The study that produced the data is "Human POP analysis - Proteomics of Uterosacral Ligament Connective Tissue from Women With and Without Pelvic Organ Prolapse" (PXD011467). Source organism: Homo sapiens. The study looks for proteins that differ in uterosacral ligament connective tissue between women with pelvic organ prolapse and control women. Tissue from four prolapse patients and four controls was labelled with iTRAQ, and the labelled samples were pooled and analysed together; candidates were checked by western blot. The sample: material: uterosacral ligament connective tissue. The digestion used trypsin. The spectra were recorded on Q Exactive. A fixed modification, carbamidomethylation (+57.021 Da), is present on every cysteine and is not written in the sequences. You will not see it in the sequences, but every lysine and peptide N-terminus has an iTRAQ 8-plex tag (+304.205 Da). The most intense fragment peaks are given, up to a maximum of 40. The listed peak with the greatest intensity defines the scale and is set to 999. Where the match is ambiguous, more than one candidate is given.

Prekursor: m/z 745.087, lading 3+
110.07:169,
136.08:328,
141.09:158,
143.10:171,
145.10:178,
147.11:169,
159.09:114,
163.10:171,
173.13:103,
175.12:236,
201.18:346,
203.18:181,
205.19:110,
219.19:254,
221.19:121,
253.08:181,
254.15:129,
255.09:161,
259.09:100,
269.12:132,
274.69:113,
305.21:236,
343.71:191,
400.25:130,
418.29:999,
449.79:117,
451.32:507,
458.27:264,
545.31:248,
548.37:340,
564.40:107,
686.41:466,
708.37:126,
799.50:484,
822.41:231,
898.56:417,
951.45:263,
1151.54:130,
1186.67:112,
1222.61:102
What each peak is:
ion	m/z
y1 +R	175.12
y4 +PVS	458.27
y5 +S	545.31
y6 +Y	708.37
y7 +N	822.41
y8 +E	951.45
y11 +ASL	1222.61
b1 +L	418.29
b4 +PNG	686.41
b5 +L	799.50
b6 +V	898.56
int. PNG	269.12
imm. Y	136.08
Likeliest peptide: LPNGLVIASLENYSPVSR (99%)
Mods: only the fixed ones; Molecular formula: C93[13C]7H165N26[15N]O30; Calculated monoisotopic mass: 2232.2421 Da; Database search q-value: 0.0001; Measured neutral mass: 2232.239 Da; Order not fixed by the main ion series: P2-G4, A8-L10, P15-S17